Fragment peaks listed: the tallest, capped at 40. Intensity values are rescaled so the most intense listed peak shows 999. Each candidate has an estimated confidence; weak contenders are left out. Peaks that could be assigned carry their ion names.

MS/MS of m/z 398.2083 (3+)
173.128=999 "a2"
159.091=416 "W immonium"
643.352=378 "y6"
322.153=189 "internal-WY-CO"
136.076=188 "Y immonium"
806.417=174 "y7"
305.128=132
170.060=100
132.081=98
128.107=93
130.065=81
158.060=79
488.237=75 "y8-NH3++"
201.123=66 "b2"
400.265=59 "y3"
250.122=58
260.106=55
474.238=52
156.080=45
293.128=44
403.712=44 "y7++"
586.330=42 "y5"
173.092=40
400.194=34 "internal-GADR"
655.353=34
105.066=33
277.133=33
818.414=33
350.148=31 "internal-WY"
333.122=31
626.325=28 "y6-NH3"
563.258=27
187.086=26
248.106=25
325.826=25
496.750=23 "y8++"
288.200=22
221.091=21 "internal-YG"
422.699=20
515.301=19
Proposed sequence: SIWYGADRPK
Confidence: 99%
Modifications: none; Molecular formula: C55H81N15O15; Error: -0.5 ppm; Bonds covered: 5 of 9; Peptide ends: one end was not made by the enzyme

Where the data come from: Taxonomy: Physcomitrium patens. The study asks how loss of the plastid/mitochondrial glutathione reductase GR1 affects the moss proteome and redox balance. Wild-type background (redox sensor line) and gr1 knockout protonema were metabolically labelled with 15N and mixed, under low light or after 1 h of high light, with one label swap per light condition. Sample conditions: material: protonema; treatment: high light; time: 1 h; mixed genotypes: wild type background (plastid roGFP2 sensor line) and gr1 knockout. Enzyme: trypsin. Setup: Q Exactive, HCD.